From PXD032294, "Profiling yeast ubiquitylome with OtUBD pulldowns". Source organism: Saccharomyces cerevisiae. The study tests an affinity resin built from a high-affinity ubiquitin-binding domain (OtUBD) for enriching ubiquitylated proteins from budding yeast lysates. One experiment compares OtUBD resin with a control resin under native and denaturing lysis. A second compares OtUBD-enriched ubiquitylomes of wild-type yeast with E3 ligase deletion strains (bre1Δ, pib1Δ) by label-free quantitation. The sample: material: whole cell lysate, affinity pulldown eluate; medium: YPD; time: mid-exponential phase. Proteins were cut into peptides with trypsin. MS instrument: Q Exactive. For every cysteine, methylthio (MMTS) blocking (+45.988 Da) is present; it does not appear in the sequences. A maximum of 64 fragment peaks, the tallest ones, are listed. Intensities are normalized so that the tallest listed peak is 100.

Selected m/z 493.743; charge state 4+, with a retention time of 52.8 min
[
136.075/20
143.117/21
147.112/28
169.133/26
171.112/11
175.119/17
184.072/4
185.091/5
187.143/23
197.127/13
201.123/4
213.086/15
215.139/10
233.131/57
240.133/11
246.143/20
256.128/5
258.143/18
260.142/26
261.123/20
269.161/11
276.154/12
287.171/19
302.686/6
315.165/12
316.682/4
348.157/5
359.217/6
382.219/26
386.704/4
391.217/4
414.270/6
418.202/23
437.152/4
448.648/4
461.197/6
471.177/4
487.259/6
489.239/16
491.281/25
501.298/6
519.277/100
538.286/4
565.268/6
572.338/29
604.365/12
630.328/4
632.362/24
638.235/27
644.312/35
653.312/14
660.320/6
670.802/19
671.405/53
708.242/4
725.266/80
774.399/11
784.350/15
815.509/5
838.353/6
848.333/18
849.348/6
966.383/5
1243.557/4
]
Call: RPQHLPDSEKMDYVEK
How sure: high, 99%
Share of listed intensity explained: 36%
Backbone bonds with an ion: 9 of 15
From protein: Protein SNQ2 (SNQ2, P32568)
Taxon: Saccharomyces cerevisiae
Neutral mass: 1970.943 Da
Stretches of unproven order: R1-Q3, D7-K10, Y13-V14
Fragment annotation: [(147.11, "y1"), (276.15, "y2"), (538.29, "y4"), (653.31, "y5"), (784.35, "y6"), (1243.56, "y10"), (670.80, "y11++"), (382.22, "b3"), (519.28, "b4"), (260.14, "b4++"), (632.36, "b5"), (316.68, "b5++"), (660.32, "b11++"), (258.14, "y2-H2O"), (491.28, "a4"), (604.37, "a5"), (489.24, "prec-H2O++++"), (136.08, "imm(Y)")]